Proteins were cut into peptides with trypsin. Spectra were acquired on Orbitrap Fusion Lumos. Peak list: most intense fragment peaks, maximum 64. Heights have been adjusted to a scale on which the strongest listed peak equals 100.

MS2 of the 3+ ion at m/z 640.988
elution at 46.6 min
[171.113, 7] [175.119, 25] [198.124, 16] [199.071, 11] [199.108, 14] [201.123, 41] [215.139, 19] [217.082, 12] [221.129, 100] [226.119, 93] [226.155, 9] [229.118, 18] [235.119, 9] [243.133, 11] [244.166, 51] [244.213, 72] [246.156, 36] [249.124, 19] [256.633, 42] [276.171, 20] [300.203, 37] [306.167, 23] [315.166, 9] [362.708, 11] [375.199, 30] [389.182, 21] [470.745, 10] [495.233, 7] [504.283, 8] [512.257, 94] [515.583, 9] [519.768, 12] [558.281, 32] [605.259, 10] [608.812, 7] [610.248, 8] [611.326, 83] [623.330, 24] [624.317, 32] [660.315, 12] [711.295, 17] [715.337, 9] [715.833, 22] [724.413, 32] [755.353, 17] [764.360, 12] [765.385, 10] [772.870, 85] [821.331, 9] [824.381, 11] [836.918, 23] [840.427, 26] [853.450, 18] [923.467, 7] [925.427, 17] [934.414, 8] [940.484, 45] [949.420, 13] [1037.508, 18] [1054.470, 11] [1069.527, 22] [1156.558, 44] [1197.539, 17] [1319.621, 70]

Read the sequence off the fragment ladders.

Converting the precursor at m/z 640.988 (3+) to neutral mass gives 1919.942 Da.

Stepping through the y ions from the C-terminus, beginning from water plus a proton (19.018):
y1 175.119: +156.101 = R
y2 246.156: +71.037 = A
y3 375.199: +129.043 = E
y4 512.257: +137.058 = H
y5 611.326: +99.069 = V
y6 724.413: +113.087 = L/I
y7 853.450: +129.037 = E
y8 940.484: +87.034 = S
y9 1069.527: +129.043 = E
y10 1156.558: +87.031 = S
y11 1319.621: +163.063 = Y
From the last y ion up to MH+: 601.33 = an unread stretch

Take a proton (1.007) as the start and read the b series from the N-terminus:
b2 249.124: +248.117 = possibly F + T
b(n) 1197.539: +948.415 = an unread stretch

The complement of y 1319.621 lies 353.21 from b 249.124: an unread stretch

Sequence with mass gaps: [gap 248.117][gap 353.21]YSESELVHEAR. L is written for L/I.

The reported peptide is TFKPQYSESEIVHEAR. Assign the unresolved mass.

248.117 = TF (calculated 248.116)
353.21 = KPQ (calculated 353.206)
Calculated mass 1919.938 Da; observed 1919.942 Da.

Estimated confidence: 99%
Peak assignments:
175.119 → y_1 +R
246.156 → y_2 +A
375.199 → y_3 +E
512.257 → y_4 +H
256.633 → y_4^2+
611.326 → y_5 +V
306.167 → y_5^2+
724.413 → y_6 +I
362.708 → y_6^2+
853.450 → y_7 +E
940.484 → y_8 +S
470.745 → y_8^2+
1069.527 → y_9 +E
1156.558 → y_10 +S
1319.621 → y_11 +Y
660.315 → y_11^2+
772.870 → y_13^2+ +PQ
515.583 → y_13^3+
836.918 → y_14^2+ +K
558.281 → y_14^3+
249.124 → b_2 +TF
1197.539 → b_10
495.233 → y_4-17
715.337 → y_12-18^2+
715.833 → y_12-17^2+
764.360 → y_13-17^2+
221.129 → a_2
198.124 → int(PQ-28)
199.071 → int(SE-18)
215.139 → int(EI-28)
217.082 → int(SE)
226.119 → int(PQ)
226.155 → int(KP)
243.133 → int(EI)
276.171 → int(FK)
389.182 → int(PQY)
605.259 → int(PQYSE)